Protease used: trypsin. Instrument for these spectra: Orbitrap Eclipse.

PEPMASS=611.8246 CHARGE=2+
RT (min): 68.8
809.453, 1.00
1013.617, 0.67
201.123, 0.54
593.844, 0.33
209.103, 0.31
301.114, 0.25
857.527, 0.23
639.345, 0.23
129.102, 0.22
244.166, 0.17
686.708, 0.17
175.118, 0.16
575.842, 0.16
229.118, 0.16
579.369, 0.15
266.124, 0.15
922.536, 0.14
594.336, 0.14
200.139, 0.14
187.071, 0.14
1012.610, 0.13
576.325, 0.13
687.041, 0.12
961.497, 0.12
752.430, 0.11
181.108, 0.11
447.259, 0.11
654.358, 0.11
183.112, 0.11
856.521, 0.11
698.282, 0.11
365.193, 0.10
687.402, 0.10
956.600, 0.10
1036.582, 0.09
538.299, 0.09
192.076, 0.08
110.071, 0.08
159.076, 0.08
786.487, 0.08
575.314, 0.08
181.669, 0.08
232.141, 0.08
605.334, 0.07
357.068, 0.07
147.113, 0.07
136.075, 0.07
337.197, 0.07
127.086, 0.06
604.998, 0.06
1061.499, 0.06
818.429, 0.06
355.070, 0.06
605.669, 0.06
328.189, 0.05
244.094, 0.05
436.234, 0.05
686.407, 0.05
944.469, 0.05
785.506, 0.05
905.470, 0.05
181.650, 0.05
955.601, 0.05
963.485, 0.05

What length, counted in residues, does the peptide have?
It has 11 residues.

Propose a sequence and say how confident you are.
1) GENIGLTTVYR | very strong

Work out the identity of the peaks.
136.08  immonium Y
159.08  a2
175.12  y1
187.07  b2
301.11  b3
538.30  y4
639.35  y5
752.43  y6
809.45  y7
922.54  y8
1036.58  y9